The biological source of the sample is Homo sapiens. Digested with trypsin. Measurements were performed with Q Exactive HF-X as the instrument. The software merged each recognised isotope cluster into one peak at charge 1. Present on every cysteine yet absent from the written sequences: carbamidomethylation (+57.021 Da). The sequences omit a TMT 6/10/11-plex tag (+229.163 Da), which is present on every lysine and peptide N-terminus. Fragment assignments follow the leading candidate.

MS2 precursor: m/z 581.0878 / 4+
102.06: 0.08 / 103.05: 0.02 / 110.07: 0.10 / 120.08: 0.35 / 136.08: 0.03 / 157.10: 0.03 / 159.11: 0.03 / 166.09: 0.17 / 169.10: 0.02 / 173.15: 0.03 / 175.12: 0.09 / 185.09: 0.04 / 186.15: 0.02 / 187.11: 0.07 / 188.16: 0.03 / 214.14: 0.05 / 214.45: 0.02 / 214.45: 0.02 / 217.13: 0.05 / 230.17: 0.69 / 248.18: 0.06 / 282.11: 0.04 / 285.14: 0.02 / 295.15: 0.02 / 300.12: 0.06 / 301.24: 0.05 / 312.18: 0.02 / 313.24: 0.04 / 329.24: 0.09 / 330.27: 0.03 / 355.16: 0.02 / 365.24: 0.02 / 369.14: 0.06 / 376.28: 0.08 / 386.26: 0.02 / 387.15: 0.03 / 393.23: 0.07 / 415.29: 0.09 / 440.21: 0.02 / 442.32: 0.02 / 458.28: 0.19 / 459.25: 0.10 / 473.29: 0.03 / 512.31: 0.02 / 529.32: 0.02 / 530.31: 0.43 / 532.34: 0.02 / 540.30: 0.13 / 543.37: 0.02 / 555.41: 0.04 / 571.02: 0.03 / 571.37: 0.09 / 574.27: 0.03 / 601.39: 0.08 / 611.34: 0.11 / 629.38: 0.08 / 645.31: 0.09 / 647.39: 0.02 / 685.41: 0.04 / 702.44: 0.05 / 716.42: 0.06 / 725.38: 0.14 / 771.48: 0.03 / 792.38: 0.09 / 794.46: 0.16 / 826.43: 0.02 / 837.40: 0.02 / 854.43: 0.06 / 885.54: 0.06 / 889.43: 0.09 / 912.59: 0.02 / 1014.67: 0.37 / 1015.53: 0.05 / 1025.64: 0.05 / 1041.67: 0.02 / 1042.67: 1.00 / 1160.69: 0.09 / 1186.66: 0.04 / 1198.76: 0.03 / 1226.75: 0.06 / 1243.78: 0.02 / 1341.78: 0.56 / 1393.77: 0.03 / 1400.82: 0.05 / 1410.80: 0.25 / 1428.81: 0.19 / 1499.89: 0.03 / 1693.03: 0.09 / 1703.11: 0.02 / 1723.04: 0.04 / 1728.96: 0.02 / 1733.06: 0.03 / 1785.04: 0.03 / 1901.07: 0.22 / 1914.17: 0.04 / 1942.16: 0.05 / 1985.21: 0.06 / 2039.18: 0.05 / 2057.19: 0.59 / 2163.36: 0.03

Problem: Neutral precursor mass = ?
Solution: It is 2320.322 Da, since (m/z − 1.00728) × 4 gives that value.

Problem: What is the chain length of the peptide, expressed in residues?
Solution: Number of residues: 15.

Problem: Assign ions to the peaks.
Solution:
| m/z | ion |
|---|---|
| 166.09 | y1 +F |
| 794.46 | y5 |
| 329.24 | b1 +V |
| 458.28 | b2 +E |
| 571.37 | b3 +L |
| 685.41 | b4 +N |
| 1042.67 | b5 +K |
| 1226.75 | b7 +PS |
| 1341.78 | b8 +D |
| 1428.81 | b9 +S |
| 1942.16 | b12 +VGK |
| 2057.19 | b13 +D |
| 1025.64 | b5-NH3 |
| 1410.80 | b9-H2O |
| 2039.18 | b13-H2O |
| 301.24 | a1 |
| 543.37 | a3 |
| 1014.67 | a5 |
| 1198.76 | a7 |
| 1400.82 | a9 |
| 1914.17 | a12 |
| 157.10 | int(VG) |
| 159.11 | int(SV-CO) |
| 169.10 | int(SV-H2O) |
| 185.09 | int(PS) |
| 187.11 | int(SV) |
| 282.11 | int(PSD-H2O) |
| 300.12 | int(PSD) |
| 387.15 | int(PSDS) |
| 415.29 | int(GK) |
| 473.29 | int(KD) |
| 530.31 | int(GKD) |
| 601.39 | int(SVGK) |
| 629.38 | int(VGKD) |
| 102.06 | imm. E |
| 120.08 | imm. F |
| 230.17 | tag ion |

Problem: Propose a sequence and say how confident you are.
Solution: VELNKPSDSVGKDVF, probability 99%

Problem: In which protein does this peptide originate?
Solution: Egl nine homolog 1 (EGLN1, Q9GZT9), residues 412 to 426.

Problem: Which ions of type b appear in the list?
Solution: b1, b2, b3, b4, b5, b7, b8, b9, b12 and b13.